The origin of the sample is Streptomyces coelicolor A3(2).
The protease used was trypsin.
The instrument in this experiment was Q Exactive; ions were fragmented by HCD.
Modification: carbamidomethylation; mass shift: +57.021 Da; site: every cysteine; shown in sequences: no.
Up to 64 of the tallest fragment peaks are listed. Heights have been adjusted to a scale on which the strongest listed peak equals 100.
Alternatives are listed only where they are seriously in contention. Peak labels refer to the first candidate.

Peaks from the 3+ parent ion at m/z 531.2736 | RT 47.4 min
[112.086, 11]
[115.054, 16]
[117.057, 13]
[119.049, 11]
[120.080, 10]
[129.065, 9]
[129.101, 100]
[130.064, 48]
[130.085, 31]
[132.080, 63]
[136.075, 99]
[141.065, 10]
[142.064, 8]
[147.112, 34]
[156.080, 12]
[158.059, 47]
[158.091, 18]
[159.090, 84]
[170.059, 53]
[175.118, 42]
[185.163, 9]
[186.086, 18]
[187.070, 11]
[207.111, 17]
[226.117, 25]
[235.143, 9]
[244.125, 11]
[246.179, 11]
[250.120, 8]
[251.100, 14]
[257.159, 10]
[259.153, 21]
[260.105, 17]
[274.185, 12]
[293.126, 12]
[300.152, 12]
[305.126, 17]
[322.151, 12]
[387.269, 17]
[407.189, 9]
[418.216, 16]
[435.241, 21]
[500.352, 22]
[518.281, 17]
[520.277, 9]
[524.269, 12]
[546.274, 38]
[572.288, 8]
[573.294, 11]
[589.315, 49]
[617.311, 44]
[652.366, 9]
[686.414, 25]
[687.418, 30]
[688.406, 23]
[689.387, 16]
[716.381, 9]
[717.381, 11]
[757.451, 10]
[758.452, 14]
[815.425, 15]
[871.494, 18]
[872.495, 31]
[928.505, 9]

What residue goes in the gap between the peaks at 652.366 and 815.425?
Between the peaks lies a gap of 163.059, matching tyrosine (Y), for which the residue mass is 163.063.

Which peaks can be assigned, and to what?
y1+: 147.112
y2+: 246.179
y4+: 524.269
y5+: 652.366
y6+: 815.425
y7+: 928.505
y1-H2O+: 129.101
y1-NH3+: 130.085
a2+: 322.151
YKD internal: 407.189
DKLY internal: 520.277
imm. Y: 136.075
imm. W: 159.090

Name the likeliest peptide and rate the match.
WYADKLYKDYVK (99%)

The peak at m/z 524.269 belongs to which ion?
What appears at m/z 524.269 is y4+, namely the last 4 residues (DYVK), charge 1+.

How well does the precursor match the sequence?
The error is -5.8 ppm, given a calculated m/z of 531.2767.

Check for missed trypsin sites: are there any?
2, namely after K5 and K8.